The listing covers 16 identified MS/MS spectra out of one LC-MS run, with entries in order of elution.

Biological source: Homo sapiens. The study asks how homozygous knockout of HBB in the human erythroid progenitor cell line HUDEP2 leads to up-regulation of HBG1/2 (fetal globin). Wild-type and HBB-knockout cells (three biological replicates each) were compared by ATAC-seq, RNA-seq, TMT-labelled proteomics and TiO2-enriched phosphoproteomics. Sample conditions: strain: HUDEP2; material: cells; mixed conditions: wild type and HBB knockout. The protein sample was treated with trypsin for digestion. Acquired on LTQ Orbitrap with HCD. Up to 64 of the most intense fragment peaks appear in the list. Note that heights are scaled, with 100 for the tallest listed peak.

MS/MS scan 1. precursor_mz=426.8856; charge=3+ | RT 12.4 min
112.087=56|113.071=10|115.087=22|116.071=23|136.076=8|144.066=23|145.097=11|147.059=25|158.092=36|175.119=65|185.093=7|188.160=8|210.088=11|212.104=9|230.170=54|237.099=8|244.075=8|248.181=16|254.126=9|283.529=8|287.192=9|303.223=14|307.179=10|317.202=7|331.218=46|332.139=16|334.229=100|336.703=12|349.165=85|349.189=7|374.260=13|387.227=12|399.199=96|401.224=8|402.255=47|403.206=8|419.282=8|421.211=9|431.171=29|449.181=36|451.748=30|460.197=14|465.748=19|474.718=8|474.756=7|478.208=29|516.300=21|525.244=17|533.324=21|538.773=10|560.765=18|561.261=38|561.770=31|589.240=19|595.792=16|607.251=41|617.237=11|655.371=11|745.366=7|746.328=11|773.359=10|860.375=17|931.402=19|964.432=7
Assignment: [+229.1629]-TANREEC[+71.0371]R (0.90)
Annotated peaks:
immonium R-NH3: 112.087
y1-NH3: 158.092
y1: 175.119
tag ion: 230.170
a1: 303.223
b1: 331.218
y2-NH3: 332.139
b4^2: 336.703
y2: 349.165
a2: 374.260
b5^2: 401.224
b2: 402.255
parent-NH3^3: 421.211
y3-H2O: 460.197
b6^2: 465.748
y7^2: 474.718
y3: 478.208
b3: 516.300
y4-H2O: 589.240
y4: 607.251
b4-NH3: 655.371
y5-NH3: 746.328
y6-NH3: 860.375
y7-NH3: 931.402

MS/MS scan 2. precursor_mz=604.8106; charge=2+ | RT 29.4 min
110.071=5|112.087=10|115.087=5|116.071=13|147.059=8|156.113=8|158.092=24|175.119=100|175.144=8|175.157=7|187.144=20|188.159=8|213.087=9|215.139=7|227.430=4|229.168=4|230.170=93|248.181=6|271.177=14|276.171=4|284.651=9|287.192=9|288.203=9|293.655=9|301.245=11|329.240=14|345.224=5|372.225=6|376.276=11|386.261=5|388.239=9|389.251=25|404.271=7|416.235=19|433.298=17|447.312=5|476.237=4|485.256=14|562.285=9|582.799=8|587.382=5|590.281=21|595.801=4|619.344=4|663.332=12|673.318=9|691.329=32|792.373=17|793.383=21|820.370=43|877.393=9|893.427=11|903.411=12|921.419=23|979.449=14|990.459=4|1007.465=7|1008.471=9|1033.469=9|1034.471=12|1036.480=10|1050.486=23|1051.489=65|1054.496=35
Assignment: [+229.1629]-GEC[+71.0371]TETLR (0.90)
Annotated peaks:
immonium R-NH3: 112.087
y1-NH3: 158.092
y1: 175.119
internal TL-CO: 187.144
internal TL: 215.139
tag ion: 230.170
y2-NH3: 271.177
b1: 287.192
y2: 288.203
y3-NH3: 372.225
a2: 388.239
y3: 389.251
b2: 416.235
a3: 562.285
b3: 590.281
parent-H2O^2: 595.801
y5: 619.344
a4: 663.332
b4-H2O: 673.318
b4: 691.329
a5: 792.373
y6: 793.383
b5: 820.370
a6: 893.427
b6-H2O: 903.411
b6: 921.419

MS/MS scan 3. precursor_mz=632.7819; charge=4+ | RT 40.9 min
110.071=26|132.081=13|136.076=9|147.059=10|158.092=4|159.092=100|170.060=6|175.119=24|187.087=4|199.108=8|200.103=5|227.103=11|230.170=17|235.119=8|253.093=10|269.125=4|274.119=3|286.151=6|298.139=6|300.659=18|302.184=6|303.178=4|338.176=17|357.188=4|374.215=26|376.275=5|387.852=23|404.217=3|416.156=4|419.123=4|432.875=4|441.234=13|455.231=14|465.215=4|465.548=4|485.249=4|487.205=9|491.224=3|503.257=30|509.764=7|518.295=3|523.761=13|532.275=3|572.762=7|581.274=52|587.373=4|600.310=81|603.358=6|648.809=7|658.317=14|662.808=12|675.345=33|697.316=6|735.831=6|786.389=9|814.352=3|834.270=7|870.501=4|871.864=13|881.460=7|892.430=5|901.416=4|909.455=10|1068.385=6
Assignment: [+229.1629]-C[+71.0371]RDPHHDYC[+71.0371]EDWPEAQR (0.90)
Annotated peaks:
immonium H: 110.071
immonium Y: 136.076
y1-NH3: 158.092
immonium W: 159.092
y1: 175.119
internal PE-CO: 199.108
internal AQ: 200.103
internal PE: 227.103
tag ion: 230.170
internal PH: 235.119
internal HD: 253.093
y2-NH3: 286.151
internal PEA: 298.139
y5^2: 300.659
y2: 303.178
b3^2: 338.176
y3-NH3: 357.188
y3: 374.215
b7^3: 387.852
b1: 404.217
internal HDY: 416.156
internal C[+71.0371]ED: 419.123
b5^2: 455.231
y4-H2O: 485.249
internal DPHH: 487.205
y4: 503.257
b6^2: 523.761
b7-NH3^2: 572.762
b7^2: 581.274
y5: 600.310
b3-NH3: 658.317
b8^2: 662.808
b3: 675.345
y6: 786.389
b10^2: 814.352
b11^2: 871.864
a5: 881.460
b5-NH3: 892.430
y7: 901.416
b5: 909.455

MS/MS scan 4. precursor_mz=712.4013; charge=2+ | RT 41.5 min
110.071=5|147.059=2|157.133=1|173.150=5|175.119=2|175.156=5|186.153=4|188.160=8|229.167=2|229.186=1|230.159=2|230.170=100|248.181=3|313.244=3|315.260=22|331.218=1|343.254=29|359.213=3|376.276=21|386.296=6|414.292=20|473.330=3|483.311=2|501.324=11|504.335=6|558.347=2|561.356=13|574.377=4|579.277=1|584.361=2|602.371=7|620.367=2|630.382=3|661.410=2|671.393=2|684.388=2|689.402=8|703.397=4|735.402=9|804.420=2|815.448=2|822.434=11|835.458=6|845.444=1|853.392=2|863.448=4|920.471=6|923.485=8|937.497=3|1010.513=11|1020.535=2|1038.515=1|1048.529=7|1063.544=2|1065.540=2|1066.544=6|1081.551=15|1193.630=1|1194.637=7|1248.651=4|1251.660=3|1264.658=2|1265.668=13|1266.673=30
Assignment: [+229.1629]-LASTSC[+71.0371]GQK[+229.1629] (0.90)
Annotated peaks:
tag ion: 230.170
a1: 315.260
b1: 343.254
y1: 376.276
a2: 386.296
b2: 414.292
a3: 473.330
b3-H2O: 483.311
b3: 501.324
y2: 504.335
y3: 561.356
a4: 574.377
b4-H2O: 584.361
b4: 602.371
a5: 661.410
b5-H2O: 671.393
b5: 689.402
parent-H2O^2: 703.397
y4: 735.402
y5-H2O: 804.420
y5: 822.434
a6: 835.458
b6-H2O: 845.444
b6: 863.448
b7: 920.471
y6: 923.485
y7: 1010.513
a8: 1020.535
b8: 1048.529
y8-H2O: 1063.544
y8: 1081.551

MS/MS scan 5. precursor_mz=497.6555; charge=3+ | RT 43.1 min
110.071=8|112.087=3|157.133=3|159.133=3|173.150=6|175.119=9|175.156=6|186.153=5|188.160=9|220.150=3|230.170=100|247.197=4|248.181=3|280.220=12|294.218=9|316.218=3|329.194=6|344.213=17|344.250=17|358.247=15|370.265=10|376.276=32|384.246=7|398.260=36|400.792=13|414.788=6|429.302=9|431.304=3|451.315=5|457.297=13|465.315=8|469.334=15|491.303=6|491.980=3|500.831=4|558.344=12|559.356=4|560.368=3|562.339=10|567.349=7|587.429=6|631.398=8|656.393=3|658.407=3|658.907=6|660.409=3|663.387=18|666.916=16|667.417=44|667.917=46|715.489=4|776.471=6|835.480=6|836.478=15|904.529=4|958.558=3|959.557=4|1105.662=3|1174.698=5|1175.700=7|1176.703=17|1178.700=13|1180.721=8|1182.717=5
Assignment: (tmt)-K(tmt)QLSEAK(tmt) (0.85)
Cleavages seen: 4 of 6
Annotated peaks:
tag ion: 230.170
b1^2: 294.218
b2^2: 358.247
y1: 376.276
b3^2: 414.788
y2-H2O: 429.302
parent-NH3^3: 491.980
b6^2: 558.344
b1: 587.429
y4: 663.387
b2: 715.489
y5: 776.471
y6: 904.529

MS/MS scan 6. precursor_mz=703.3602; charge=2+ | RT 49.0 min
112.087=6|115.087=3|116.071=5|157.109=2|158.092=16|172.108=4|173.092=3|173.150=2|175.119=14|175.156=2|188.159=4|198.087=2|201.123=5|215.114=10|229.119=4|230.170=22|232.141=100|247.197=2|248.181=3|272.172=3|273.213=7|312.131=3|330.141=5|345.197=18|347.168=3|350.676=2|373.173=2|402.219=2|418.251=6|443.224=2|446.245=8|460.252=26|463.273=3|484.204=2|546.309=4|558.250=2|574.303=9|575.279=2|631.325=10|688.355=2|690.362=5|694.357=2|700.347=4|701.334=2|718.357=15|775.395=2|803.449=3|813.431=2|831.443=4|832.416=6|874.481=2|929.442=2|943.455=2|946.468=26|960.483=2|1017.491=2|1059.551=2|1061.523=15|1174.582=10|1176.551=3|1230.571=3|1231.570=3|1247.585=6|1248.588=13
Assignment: (tmt)-DTQGSLDLDGR (0.99)
Cleavages seen: 10 of 10
Annotated peaks:
immonium R-NH3: 112.087
y1-H2O: 157.109
y1-NH3: 158.092
y1: 175.119
internal SL: 201.123
y2-NH3: 215.114
internal LD: 229.119
tag ion: 230.170
y2: 232.141
y3-NH3: 330.141
b1: 345.197
y3: 347.168
internal GSLD: 373.173
a2: 418.251
y4-NH3: 443.224
b2: 446.245
y4: 460.252
a3: 546.309
y5-NH3: 558.250
b3: 574.303
y5: 575.279
b4: 631.325
a5: 690.362
parent-H2O^2: 694.357
b5-H2O: 700.347
b5-NH3: 701.334
b5: 718.357
y7: 775.395
a6: 803.449
b6-H2O: 813.431
b6: 831.443
y8: 832.416
b7-NH3: 929.442
y9-NH3: 943.455
b7: 946.468
y9: 960.483
b8: 1059.551
y10: 1061.523
b9: 1174.582

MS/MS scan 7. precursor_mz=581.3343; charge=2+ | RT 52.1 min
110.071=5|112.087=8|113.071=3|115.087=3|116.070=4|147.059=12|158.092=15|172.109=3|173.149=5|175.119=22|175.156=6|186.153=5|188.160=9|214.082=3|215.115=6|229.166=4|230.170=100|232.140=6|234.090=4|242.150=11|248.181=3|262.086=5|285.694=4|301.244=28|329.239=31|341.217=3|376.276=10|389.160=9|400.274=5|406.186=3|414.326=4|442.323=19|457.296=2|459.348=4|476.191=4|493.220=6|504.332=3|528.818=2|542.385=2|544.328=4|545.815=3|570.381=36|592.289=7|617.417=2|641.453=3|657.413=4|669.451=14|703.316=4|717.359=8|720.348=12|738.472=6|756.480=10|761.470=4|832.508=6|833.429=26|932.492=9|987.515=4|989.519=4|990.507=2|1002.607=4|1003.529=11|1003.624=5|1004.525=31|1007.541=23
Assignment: [+229.1629]-VLQVSC[+71.0371]GR (0.90)
Annotated peaks:
immonium R-NH3: 112.087
y1-NH3: 158.092
y1: 175.119
y2-NH3: 215.115
tag ion: 230.170
y2: 232.140
internal SC[+71.0371]-CO: 234.090
internal LQ: 242.150
internal SC[+71.0371]: 262.086
a1: 301.244
b1: 329.239
internal LQV: 341.217
y3-NH3: 389.160
y3: 406.186
a2: 414.326
b2: 442.323
y4-NH3: 476.191
y4: 493.220
a3: 542.385
b3: 570.381
y5: 592.289
a4: 641.453
b4: 669.451
y6-NH3: 703.316
y6: 720.348
b5-H2O: 738.472
b5: 756.480
y7: 833.429
Another precursor seems to contribute: (tmt)-VAGSLQK(tmt), 2+, precursor 580.87. Ions: y1 376.276, b2 400.274, b3 457.296, y2 504.332, b4 544.328, y3 617.417, b5 657.413, y5 761.470, y6 832.508

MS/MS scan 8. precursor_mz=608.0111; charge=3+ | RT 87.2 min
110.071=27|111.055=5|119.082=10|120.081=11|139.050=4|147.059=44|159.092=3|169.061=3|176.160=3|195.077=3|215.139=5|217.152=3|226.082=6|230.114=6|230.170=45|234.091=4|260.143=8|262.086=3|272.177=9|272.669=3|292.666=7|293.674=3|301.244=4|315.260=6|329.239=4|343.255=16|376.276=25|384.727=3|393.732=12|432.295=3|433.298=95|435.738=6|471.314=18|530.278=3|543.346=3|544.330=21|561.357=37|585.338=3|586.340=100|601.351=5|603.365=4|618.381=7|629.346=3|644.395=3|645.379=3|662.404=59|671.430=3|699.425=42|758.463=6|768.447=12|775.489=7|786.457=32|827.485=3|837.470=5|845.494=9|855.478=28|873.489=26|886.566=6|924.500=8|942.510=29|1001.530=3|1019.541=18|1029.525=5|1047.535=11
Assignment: [+229.1629]-LQDLSSC[+71.0371]ITQGK[+229.1629] (0.90)
Annotated peaks:
internal IT: 215.139
y2^2: 217.152
internal TQ: 230.114
tag ion: 230.170
internal SC[+71.0371]-CO: 234.091
internal SC[+71.0371]: 262.086
y3-NH3^2: 272.669
a1: 315.260
b1: 343.255
y1: 376.276
y2: 433.298
b2: 471.314
y3-H2O: 543.346
y3-NH3: 544.330
y3: 561.357
b3: 586.340
y4-H2O: 644.395
y4-NH3: 645.379
y4: 662.404
a4: 671.430
b4: 699.425
y5-NH3: 758.463
b5-H2O: 768.447
y5: 775.489
b5: 786.457
a6: 845.494
b6-H2O: 855.478
b6: 873.489
y7-NH3: 1019.541
b7-H2O: 1029.525
b7: 1047.535

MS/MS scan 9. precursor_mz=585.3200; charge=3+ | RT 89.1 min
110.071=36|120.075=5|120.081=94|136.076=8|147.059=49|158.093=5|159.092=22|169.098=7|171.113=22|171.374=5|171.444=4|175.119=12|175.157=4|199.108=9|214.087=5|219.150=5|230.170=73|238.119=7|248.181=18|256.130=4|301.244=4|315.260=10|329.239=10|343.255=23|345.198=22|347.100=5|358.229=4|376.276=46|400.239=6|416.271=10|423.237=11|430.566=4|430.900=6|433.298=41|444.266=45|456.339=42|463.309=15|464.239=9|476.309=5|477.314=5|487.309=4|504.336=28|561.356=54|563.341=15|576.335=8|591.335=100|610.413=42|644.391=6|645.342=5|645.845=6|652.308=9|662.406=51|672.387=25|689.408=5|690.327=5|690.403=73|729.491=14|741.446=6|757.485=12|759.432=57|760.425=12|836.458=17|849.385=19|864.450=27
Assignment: [+229.1629]-DVFVC[+71.0371]MPTGAGK[+229.1629] (0.90)
Annotated peaks:
immonium F: 120.081
internal PT-CO: 171.113
internal PT: 199.108
tag ion: 230.170
internal PTG-H2O: 238.119
internal PTG: 256.130
b1: 345.198
y1: 376.276
a2: 416.271
y2: 433.298
b2: 444.266
y3-NH3: 487.309
y3: 504.336
y4: 561.356
a3: 563.341
b3: 591.335
y5-H2O: 644.391
y5: 662.406
b4-H2O: 672.387
b4: 690.403
y6-H2O: 741.446
a5: 836.458
b5: 864.450

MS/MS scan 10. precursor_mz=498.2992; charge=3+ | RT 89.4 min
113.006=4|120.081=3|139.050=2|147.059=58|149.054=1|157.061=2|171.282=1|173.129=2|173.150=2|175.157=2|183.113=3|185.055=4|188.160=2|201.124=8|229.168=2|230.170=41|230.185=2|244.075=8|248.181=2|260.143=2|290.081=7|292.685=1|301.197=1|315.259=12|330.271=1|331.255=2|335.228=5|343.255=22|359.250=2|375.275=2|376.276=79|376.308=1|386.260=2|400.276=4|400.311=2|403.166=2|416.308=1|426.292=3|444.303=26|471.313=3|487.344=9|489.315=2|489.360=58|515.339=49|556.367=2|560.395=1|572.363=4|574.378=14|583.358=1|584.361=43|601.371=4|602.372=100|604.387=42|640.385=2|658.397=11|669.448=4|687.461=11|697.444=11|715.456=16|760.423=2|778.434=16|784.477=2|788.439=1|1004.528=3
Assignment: [+229.1629]-ITASLC[+71.0371]DLK[+229.1629] (0.90)
Annotated peaks:
internal SL-CO: 173.129
internal SL-H2O: 183.113
internal SL: 201.124
tag ion: 230.170
internal C[+71.0371]D: 290.081
a1: 315.259
b1: 343.255
y1-NH3: 359.250
y1: 376.276
internal LC[+71.0371]D: 403.166
a2: 416.308
b2-H2O: 426.292
b2: 444.303
a3: 487.344
y2: 489.360
b3: 515.339
a4: 574.378
b4-H2O: 584.361
b4: 602.372
y3: 604.387
a5: 687.461
b5-H2O: 697.444
b5: 715.456
y4-H2O: 760.423
y4: 778.434
b7: 1004.528

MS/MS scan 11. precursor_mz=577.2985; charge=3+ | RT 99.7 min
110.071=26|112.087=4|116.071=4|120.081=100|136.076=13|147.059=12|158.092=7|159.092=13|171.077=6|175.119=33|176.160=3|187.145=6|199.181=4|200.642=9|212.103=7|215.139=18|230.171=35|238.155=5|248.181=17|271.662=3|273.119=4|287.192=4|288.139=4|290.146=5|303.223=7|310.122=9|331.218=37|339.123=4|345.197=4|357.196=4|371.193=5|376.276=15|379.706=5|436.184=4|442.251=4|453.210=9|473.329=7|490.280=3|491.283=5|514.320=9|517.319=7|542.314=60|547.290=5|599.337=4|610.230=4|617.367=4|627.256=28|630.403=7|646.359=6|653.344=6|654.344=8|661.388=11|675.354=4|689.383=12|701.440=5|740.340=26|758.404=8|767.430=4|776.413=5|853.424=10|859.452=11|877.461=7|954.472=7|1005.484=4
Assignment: [+229.1629]-TPNFSTLLC[+71.0371]YDR (0.90)
Annotated peaks:
immonium R-NH3: 112.087
immonium F: 120.081
immonium Y: 136.076
y1-NH3: 158.092
y1: 175.119
internal TL-CO: 187.145
internal PN: 212.103
internal TL: 215.139
tag ion: 230.171
y2-NH3: 273.119
internal LC[+71.0371]: 288.139
y2: 290.146
a1: 303.223
b1: 331.218
y3-NH3: 436.184
y3: 453.210
a3: 514.320
b3: 542.314
y4-NH3: 610.230
y4: 627.256
a4: 661.388
b4: 689.383
y5: 740.340
b5-H2O: 758.404
b5: 776.413
y6: 853.424
b6-H2O: 859.452
b6: 877.461
y7: 954.472

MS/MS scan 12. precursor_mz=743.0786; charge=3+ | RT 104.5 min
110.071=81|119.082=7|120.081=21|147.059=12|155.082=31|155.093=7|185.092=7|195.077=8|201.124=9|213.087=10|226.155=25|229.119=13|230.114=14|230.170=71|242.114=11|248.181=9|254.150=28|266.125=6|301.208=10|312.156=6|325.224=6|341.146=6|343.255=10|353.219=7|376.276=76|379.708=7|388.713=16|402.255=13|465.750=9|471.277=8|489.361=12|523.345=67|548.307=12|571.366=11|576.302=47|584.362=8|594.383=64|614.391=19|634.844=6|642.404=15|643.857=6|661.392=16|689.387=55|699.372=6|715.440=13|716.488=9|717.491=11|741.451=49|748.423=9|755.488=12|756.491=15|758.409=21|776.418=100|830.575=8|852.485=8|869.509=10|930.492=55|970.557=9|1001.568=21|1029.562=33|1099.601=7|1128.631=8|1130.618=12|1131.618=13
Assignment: [+229.1629]-ATC[+71.0371]ISPGVVETQFAFK[+229.1629] (0.90)
Annotated peaks:
immonium F: 120.081
internal PG: 155.082
internal SP: 185.092
internal IS: 201.124
internal VE: 229.119
internal TQ: 230.114
tag ion: 230.170
internal SPG: 242.114
internal PGV: 254.150
b1: 301.208
internal PGVV: 353.219
y1: 376.276
b2: 402.255
y2: 523.345
a3: 548.307
b3: 576.302
y3: 594.383
a4: 661.392
b4: 689.387
y4: 741.451
a5: 748.423
b5-H2O: 758.409
b5: 776.418
y5-NH3: 852.485
y5: 869.509
b7: 930.492
y6: 970.557
a8: 1001.568
b8: 1029.562
y7: 1099.601
b9: 1128.631

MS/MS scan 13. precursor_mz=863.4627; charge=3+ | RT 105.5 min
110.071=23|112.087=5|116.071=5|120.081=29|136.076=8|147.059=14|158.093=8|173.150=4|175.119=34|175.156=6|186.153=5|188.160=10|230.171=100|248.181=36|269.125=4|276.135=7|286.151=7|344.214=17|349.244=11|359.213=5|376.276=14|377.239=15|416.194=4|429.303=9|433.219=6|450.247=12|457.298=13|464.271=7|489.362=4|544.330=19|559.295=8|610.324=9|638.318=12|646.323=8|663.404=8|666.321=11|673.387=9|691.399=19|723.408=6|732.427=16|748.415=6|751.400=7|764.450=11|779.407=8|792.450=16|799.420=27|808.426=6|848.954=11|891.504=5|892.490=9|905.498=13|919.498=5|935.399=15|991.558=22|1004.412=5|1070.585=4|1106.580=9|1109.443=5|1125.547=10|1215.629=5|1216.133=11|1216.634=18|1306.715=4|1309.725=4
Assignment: [+229.1629]-FSC[+71.0371]LGTTDK[+229.1629]DVLISEFQR (0.90)
Annotated peaks:
immonium R-NH3: 112.087
immonium F: 120.081
y1-NH3: 158.093
y1: 175.119
tag ion: 230.171
y2-NH3: 286.151
a1: 349.244
b1: 377.239
y3-NH3: 433.219
y3: 450.247
b2: 464.271
a3: 610.324
b3: 638.318
y5: 666.321
a4: 723.408
y10^2: 732.427
b4: 751.400
y6: 779.407
b10^2: 799.420
b5: 808.426
b11^2: 848.954
y7: 892.490
b12^2: 905.498
y14^2: 919.498
y8: 991.558
y9: 1106.580
b8: 1125.547

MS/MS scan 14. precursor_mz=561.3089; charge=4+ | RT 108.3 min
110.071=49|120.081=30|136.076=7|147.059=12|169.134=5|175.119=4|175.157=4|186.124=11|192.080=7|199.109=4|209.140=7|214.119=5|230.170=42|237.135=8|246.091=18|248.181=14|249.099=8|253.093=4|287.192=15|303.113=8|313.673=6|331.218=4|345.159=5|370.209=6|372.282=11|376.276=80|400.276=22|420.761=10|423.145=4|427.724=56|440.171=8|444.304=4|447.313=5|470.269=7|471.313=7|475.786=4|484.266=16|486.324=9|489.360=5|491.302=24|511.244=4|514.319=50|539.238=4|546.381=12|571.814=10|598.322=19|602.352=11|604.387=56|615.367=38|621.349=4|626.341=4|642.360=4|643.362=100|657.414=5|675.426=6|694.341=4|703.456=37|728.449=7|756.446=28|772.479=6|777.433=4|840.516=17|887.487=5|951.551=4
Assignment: [+229.1629]-GLNELMNVC[+71.0371]QHVLDK[+229.1629] (0.90)
Annotated peaks:
immonium H: 110.071
internal NV-CO: 186.124
internal HV-CO: 209.140
internal NV: 214.119
tag ion: 230.170
internal HV: 237.135
internal MN: 246.091
b1: 287.192
internal C[+71.0371]Q: 303.113
internal MNV: 345.159
a2: 372.282
y1: 376.276
b2: 400.276
y5^2: 420.761
internal C[+71.0371]QH: 440.171
y6-H2O^2: 475.786
a3: 486.324
y2: 491.302
b3: 514.319
internal VC[+71.0371]QH: 539.238
y7^2: 571.814
y3: 604.387
a4: 615.367
y8^2: 621.349
b4-NH3: 626.341
b4: 643.362
y4: 703.456
a5: 728.449
b5: 756.446
y5: 840.516
b6: 887.487
y6-NH3: 951.551

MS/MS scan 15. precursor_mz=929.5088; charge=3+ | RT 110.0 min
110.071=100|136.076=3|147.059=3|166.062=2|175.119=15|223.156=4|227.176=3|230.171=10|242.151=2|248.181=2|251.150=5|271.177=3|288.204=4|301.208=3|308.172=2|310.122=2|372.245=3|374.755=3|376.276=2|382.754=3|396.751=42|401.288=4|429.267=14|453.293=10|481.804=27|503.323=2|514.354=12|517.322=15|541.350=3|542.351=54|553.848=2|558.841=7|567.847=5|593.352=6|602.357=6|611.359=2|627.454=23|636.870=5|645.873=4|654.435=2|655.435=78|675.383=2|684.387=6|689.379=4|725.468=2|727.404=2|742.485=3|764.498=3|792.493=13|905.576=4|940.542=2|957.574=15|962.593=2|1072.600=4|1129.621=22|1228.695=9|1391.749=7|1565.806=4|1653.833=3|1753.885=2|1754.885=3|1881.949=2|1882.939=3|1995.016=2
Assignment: [+229.1629]-AAGIIHLGATSC[+71.0371]YVGDNTDLIILR (0.90)
Annotated peaks:
immonium H: 110.071
immonium Y: 136.076
y1: 175.119
internal IH-CO: 223.156
internal II: 227.176
tag ion: 230.171
internal AGI: 242.151
internal IH: 251.150
y2-NH3: 271.177
y2: 288.204
b1: 301.208
internal HLG: 308.172
b2: 372.245
b6^2: 396.751
y3: 401.288
b3: 429.267
b7^2: 453.293
b8^2: 481.804
a4: 514.354
b9^2: 517.322
b4: 542.351
b10-H2O^2: 558.841
b10^2: 567.847
b11-H2O^2: 602.357
b11^2: 611.359
y5: 627.454
b5: 655.435
b12-H2O^2: 689.379
y6: 742.485
a6: 764.498
b6: 792.493
b7: 905.576
y8-NH3: 940.542
y8: 957.574
b8: 962.593
y9: 1072.600
y10: 1129.621
y11: 1228.695
y12: 1391.749
y13: 1565.806
y15: 1753.885
y15 M+1: 1754.885
y17: 1881.949
y17 M+1: 1882.939
y18: 1995.016

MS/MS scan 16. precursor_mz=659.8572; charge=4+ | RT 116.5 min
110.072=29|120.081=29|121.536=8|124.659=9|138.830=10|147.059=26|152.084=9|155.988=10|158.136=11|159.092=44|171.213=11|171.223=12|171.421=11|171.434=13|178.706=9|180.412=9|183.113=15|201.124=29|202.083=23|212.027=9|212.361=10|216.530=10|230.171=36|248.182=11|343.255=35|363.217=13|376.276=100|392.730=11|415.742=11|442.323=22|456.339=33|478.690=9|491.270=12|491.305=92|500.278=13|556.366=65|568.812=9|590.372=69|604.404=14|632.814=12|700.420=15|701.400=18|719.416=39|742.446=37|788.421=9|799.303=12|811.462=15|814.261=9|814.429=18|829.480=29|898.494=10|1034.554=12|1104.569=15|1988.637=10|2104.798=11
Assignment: [+229.1629]-LVNWSC[+71.0371]TLNSAISDIEVDK[+229.1629] (0.90)
Annotated peaks:
immonium W: 159.092
internal IS-H2O: 183.113
internal IS: 201.124
internal NS: 202.083
tag ion: 230.171
b1: 343.255
y1: 376.276
b2: 442.323
y2: 491.305
b3: 556.366
y3: 590.372
y4-H2O: 701.400
y4: 719.416
b4: 742.446
b5-H2O: 811.462
b5: 829.480
y7: 1034.554
b7: 1104.569